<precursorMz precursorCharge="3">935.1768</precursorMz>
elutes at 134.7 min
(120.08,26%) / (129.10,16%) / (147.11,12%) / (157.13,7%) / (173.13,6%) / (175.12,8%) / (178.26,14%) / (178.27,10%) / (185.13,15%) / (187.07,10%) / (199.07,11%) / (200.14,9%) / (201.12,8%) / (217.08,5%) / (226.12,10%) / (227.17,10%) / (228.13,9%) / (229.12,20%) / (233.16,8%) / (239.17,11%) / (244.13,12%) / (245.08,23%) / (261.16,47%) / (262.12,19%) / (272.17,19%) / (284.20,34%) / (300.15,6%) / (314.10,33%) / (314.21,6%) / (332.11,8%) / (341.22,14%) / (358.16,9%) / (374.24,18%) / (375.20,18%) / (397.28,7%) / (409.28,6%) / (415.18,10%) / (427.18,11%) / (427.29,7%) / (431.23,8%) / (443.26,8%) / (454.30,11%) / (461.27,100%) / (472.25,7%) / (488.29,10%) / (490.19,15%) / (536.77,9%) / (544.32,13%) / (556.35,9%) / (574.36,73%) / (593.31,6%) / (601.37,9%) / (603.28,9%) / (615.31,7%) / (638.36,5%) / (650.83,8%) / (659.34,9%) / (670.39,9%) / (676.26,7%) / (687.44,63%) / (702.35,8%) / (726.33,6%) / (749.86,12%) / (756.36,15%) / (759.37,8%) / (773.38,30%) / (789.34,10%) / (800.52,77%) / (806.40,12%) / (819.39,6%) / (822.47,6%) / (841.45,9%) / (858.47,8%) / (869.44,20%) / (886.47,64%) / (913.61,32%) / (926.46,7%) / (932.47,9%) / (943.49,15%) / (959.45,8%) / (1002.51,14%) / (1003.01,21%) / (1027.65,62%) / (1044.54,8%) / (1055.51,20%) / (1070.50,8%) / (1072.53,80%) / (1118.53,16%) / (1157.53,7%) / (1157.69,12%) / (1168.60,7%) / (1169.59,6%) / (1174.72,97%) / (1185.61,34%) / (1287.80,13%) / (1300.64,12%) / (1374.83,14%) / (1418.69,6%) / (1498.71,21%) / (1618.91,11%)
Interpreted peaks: y1 +K 147.11, y2 +N 261.16, y3 +L 374.24, y4 +S 461.27, y5 +L 574.36, y6 +I 687.44, y7 +L 800.52, y8 +L 913.61, y9 +N 1027.65, y10 +F 1174.72, y11 +L 1287.80, y12 +S 1374.83, y14 +DE 1618.91, b2 +LA 185.13, b3 +V 284.20, b4 +I 397.28, b5 +M[Oxidation] 544.32, b6 +D 659.34, b7 +N 773.38, b8 +I 886.47, b9 +G 943.49, b10 +E 1072.53, b11 +I 1185.61, b12 +D 1300.64, y1-H2O 129.10, y2-NH3 244.13, y4-H2O 443.26, y5-H2O 556.35, y10-NH3 1157.69, b7-NH3 756.36, b8-CH4SO 822.47, b8-NH3 869.44, b9-NH3 926.46, b10-NH3 1055.51, b14-H2O 1498.71, a2 157.13, a8 858.47, a10 1044.54, internal-SL-CO 173.13, internal-GE 187.07, internal-ES-H2O 199.07, internal-NI-CO 200.14, internal-SL 201.12, internal-ES 217.08, internal-LL 227.17, internal-NI 228.13, internal-ID 229.12, internal-DE 245.08, internal-FN 262.12, internal-IGE 300.15, internal-DES-H2O 314.10, internal-ILS 314.21, internal-DES 332.11, internal-NLL 341.22, internal-EID 358.16, internal-LFN 375.20, internal-GEID 415.18, internal-LILS 427.29, internal-AVIM[Oxidation] 431.23, internal-NLLI 454.30, internal-LFNL 488.29, internal-IM[Oxidation]DN 490.19, imm(F) 120.08
Call: LAVIM[Oxidation]DNIGEIDESLFNLLILSLNK (confidence 0.99)
PTMs: oxidation on M5
Error: -0.1 ppm
Bonds covered: 23 of 24
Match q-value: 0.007
Protein's organism: Saccharomyces cerevisiae
Neutral mass: 2802.509 Da
Order not shown by the fragments: L1-A2

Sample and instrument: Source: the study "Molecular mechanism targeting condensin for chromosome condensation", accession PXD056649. In terms of species, the sample is from Saccharomyces cerevisiae. Sample details: material: recombinant Sgo1 (350-590) with Ycg1 (6-932, delta 499-555)-Brn1 (384-529); treatment: BS3 crosslinking; extract: gel band, trypsin digest. Proteins were digested with trypsin. Analysis was carried out on Orbitrap Fusion Lumos.